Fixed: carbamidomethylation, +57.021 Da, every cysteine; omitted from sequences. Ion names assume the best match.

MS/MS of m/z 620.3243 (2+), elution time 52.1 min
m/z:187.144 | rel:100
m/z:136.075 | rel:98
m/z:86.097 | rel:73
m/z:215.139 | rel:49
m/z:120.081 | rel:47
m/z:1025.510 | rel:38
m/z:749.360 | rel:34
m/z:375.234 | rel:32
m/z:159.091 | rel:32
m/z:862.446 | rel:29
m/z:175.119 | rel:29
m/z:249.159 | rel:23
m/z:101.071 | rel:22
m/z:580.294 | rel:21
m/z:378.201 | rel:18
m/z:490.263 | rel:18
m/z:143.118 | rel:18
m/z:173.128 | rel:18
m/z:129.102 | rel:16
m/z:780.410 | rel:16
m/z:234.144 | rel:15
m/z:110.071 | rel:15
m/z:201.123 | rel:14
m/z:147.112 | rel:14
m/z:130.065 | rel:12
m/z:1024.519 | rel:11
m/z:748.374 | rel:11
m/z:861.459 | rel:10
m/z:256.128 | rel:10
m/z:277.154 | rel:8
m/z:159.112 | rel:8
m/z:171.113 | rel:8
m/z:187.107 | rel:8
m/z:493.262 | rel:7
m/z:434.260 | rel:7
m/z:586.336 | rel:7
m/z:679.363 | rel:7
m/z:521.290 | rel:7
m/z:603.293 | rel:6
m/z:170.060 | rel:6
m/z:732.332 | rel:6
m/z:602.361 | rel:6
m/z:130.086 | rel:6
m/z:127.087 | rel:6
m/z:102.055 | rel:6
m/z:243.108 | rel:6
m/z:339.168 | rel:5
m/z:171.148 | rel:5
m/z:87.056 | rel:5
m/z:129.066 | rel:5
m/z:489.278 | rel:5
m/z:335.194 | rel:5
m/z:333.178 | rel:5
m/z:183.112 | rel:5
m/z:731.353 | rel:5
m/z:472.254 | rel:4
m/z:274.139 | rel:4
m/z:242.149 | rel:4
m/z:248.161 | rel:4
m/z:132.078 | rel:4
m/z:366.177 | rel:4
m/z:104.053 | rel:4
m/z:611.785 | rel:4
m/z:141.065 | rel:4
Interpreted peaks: y_1 +R (175.119), y_3 +SL (375.234), y_4 +N[Deamidated] (490.263), y_6 +QM (749.360), y_7 +L (862.446), y_8 +Y (1025.510), b_2 +TL (215.139), b_3 +Y (378.201), y_4-H2O (472.254), y_5-H2O (603.293), y_6-H2O (731.353), y_6-NH3 (732.332), y_6-H2O++ (366.177), a_2 (187.144), internal SL-CO (173.128), internal SL-H2O (183.112), internal SL (201.123), internal LQ (242.149), internal LY-CO (249.159), internal LY (277.154), Imm-L/I (86.097), Imm-Q (101.071), Imm-M (104.053), Imm-Y (136.075)
Match: TLYLQMN[Deamidated]SLR (low, 60%); or TLYLQ[Deamidated]MNSLR (very low, 35%)
The peaks do not settle the modification site.
Neutral mass: 1238.634 Da

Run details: Organism(s): Homo sapiens. Experimental condition: material: serum antibodies; extract: desmoglein affinity column unbound fraction; method: LC-MS/MS, Q Exactive Plus. Method used for fragmentation: HCD.